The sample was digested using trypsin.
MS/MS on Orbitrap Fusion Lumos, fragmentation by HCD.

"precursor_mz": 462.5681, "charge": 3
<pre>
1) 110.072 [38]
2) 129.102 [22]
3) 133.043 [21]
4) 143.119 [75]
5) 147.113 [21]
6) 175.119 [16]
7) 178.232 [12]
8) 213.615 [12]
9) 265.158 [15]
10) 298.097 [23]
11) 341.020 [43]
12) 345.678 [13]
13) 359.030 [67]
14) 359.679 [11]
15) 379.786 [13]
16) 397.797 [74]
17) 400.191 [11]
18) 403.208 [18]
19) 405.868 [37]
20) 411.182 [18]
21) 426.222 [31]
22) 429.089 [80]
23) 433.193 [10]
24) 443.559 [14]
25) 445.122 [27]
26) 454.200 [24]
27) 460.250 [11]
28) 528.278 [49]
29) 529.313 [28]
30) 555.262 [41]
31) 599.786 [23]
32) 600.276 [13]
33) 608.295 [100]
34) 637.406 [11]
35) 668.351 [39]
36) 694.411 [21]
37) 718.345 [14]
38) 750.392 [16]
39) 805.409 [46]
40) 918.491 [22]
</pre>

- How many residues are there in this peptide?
  11 residues.

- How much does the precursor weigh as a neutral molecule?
  Taking the proton mass 1.00728 off the m/z and then multiplying by 3 gives 1384.682 Da.

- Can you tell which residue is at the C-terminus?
  Arginine, written R.

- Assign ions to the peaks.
  y_1 +R 175.12
y_3 +HN 426.22
y_3++ 213.62
y_4 +E 555.26
y_5 +L 668.35
y_6 +H 805.41
y_6++ 403.21
y_7 +L 918.49
y_8++ +H 528.28
y_9++ +C[+57.0215] 608.30
y_9+++ 405.87
y_10+++ +L 443.56
b_6 718.35
b_6++ 359.68
y_9-NH3++ 599.79
a_2 143.12
internal C[+57.0215]H 298.10
internal LC[+57.0215]H 411.18
H immonium 110.07
C(cam) immonium 133.04

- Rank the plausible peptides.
  1. GLC[+57.0215]HLHLEHNR (99%)